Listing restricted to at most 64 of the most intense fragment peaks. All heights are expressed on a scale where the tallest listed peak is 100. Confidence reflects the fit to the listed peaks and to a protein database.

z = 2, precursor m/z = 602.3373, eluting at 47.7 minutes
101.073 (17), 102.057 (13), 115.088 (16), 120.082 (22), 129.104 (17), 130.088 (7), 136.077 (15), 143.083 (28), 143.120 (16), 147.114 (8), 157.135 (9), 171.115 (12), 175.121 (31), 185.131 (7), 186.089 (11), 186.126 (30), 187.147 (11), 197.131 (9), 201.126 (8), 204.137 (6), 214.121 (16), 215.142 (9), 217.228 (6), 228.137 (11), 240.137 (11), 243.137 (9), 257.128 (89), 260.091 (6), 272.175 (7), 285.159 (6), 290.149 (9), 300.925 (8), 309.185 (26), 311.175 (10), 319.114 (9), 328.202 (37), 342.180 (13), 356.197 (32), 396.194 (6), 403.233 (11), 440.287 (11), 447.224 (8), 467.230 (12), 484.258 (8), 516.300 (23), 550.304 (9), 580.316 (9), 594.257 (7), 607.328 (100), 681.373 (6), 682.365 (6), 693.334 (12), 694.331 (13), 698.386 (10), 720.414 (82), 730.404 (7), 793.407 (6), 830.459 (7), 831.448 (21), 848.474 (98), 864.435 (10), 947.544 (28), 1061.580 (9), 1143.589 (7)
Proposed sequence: AANVQIGFIDR (confidence 99%)
Mass error: +16.0 ppm | Intensity explained: 70% | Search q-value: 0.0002 | Source protein: BMC domain-containing protein (RAK27_04035, A0AAW9JMK6) | Position in protein: 65-75 | Species: Carnobacterium maltaromaticum
Ion assignments: 175.12 [y1]; 290.15 [y2]; 403.23 [y3]; 550.30 [y4]; 607.33 [y5]; 720.41 [y6]; 848.47 [y7]; 947.54 [y8]; 1061.58 [y9]; 143.08 [b2]; 257.13 [b3]; 356.20 [b4]; 484.26 [b5]; 830.46 [y7-H2O]; 831.45 [y7-NH3]; 467.23 [b5-NH3]; 580.32 [b6-NH3]; 115.09 [a2]; 328.20 [a4]; 143.12 [int(IG-CO)]; 171.12 [int(IG)]; 186.09 [int(AN)]; 186.13 [int(NV-CO)]; 214.12 [int(NV)]; 228.14 [int(VQ)]; 285.16 [int(ANV)]; 342.18 [int(NVQ)]; 101.07 [immonium Q]; 120.08 [immonium F]

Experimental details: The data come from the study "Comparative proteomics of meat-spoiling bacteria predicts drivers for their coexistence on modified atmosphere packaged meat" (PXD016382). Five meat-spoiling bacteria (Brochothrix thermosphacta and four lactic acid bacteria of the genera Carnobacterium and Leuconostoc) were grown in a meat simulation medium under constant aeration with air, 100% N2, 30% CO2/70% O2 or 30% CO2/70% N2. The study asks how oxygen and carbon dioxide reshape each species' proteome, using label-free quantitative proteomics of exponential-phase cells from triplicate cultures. Sample details: material: bacterial cells; medium: meat simulation medium; time: exponential growth phase. For digestion, trypsin was used. The fragmentation method was HCD, and the measurements were made on Q Exactive HF-X.